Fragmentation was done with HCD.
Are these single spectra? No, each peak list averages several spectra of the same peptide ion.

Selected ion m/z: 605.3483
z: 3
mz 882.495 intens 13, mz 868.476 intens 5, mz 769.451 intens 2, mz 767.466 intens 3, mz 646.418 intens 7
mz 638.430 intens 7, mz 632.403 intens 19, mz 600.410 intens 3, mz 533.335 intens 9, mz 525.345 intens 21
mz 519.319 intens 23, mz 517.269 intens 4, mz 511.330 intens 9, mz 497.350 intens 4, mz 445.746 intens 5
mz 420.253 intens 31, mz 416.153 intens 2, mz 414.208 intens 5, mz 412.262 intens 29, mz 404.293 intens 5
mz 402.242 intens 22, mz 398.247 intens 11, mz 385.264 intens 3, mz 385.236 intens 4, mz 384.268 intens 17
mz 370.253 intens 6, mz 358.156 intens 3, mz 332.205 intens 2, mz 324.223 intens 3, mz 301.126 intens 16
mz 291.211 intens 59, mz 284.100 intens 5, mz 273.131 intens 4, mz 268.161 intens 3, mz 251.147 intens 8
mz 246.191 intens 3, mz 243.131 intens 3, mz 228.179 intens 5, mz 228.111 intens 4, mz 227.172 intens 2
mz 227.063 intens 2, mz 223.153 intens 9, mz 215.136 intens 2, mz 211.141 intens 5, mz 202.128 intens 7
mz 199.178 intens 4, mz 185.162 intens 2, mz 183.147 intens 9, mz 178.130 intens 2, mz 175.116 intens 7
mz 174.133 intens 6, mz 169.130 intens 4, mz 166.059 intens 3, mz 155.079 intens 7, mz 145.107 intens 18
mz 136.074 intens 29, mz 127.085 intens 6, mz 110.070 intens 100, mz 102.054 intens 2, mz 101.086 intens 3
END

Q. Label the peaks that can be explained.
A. y1 +K(itraq4) 291.211, y2 +E 420.253, y3 +V 519.319, y4 +L 632.403, y5²⁺ +H 385.236, b1 +(itraq4)-G 202.128, b3 +PI 412.262, b4 +L 525.345, b5 +L 638.430, b6 +E 767.466, b7 +D 882.495, y2-H2O 402.242, a1 174.133, a3 384.268, a4 497.350, int PI-CO 183.147, int IL-CO 199.178, int PI 211.141, int LE-CO 215.136, int HL-CO 223.153, int IL 227.172, int LE 243.131, int HL 251.147, int YH-CO 273.131, int YH 301.126, int PIL 324.223, int LED 358.156, int YHL 414.208, int DYH 416.153, imm(E) 102.054, imm(H) 110.070, imm(Y) 136.074, intact tag 145.107, a3 13C 385.264

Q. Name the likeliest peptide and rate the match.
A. (itraq4)-GPILLEDYHLVEK(itraq4) (prob. 99%)

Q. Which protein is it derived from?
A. Catalase-2 (CAT2, P25819), residues 38 to 50.

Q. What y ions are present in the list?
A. y1, y2, y3, y4 and y5.

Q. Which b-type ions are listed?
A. b1, b3, b4, b5, b6 and b7.

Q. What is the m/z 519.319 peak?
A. Identity of m/z 519.319: y3 - the last 3 residues (VEK), charge 1+.